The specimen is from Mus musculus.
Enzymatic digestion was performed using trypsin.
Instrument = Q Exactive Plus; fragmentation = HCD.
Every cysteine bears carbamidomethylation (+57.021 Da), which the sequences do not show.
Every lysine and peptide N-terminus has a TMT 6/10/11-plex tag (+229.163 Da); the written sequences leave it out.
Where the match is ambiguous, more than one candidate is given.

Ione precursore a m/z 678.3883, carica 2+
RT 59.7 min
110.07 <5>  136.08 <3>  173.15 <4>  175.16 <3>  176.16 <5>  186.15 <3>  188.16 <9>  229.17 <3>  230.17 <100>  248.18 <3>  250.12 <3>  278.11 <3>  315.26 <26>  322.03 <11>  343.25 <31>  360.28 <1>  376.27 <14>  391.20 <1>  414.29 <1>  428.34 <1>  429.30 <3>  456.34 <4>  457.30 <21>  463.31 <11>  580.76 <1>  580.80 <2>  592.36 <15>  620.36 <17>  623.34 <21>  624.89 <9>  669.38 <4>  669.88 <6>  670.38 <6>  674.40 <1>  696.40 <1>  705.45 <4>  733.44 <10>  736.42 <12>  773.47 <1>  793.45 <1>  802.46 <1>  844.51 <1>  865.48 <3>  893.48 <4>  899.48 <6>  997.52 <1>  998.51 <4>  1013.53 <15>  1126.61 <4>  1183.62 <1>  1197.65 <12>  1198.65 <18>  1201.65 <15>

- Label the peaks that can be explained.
  - 376.27: y1+
- 463.31: y2+
- 623.34: y3+
- 736.42: y4+
- 899.48: y5+
- 1013.53: y6+
- 343.25: b1+
- 457.30: b2+
- 620.36: b3+
- 733.44: b4+
- 893.48: b5+
- 315.26: a1+
- 429.30: a2+
- 592.36: a3+
- 705.45: a4+
- 865.48: a5+
- 669.38: p-H2O++
- 669.88: p-NH3++
- 250.12: int NY-CO
- 278.11: int NY
- 391.20: int NYL
- 136.08: imm Y
- 230.17: tag ion
- 670.38: p-NH3++ isotope

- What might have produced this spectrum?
  INYLCSK [99%]